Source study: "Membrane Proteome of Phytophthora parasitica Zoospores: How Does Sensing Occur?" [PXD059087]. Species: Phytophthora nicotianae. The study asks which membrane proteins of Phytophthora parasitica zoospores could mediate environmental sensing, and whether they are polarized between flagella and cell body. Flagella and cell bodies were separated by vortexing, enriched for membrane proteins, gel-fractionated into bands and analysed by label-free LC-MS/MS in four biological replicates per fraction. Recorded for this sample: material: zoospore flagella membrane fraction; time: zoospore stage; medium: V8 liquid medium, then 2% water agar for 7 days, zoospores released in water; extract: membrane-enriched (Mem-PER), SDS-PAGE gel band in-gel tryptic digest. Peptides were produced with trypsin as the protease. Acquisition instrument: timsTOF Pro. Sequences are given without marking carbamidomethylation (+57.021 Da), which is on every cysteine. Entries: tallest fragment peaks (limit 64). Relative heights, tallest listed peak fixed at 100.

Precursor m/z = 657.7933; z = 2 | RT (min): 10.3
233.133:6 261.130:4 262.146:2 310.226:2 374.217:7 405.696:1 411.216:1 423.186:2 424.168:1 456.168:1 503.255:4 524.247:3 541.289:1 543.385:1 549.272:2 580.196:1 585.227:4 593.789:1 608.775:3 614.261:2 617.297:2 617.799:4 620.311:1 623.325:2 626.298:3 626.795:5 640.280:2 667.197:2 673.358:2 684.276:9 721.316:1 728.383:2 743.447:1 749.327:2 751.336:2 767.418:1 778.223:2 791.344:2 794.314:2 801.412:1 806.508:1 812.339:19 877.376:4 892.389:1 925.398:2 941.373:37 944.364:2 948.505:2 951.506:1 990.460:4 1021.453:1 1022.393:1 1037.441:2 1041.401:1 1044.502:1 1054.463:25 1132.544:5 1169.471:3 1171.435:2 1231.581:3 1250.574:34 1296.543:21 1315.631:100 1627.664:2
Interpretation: M(ox)LIEQCTEM(ox)K [near certain]
Modifications: oxidation on M1 and oxidation on M9
Molecular formula: C52H91N13O20S3
Mass error: +4.2 ppm
Residues whose order the peaks leave open: M1-L2, M9-K10
Marked peaks: a2 (233.133), b2 (261.130), b3 (374.217), y3 (423.186), b4 (503.255), y4 (524.247), y5 (684.276), b6 (791.344), y6-H2O (794.314), y6 (812.339), y7-CH4SO (877.376), b7 (892.389), y7 (941.373), y8-CH4SO (990.460), b8 (1021.453), y8-NH3 (1037.441), y8 (1054.463)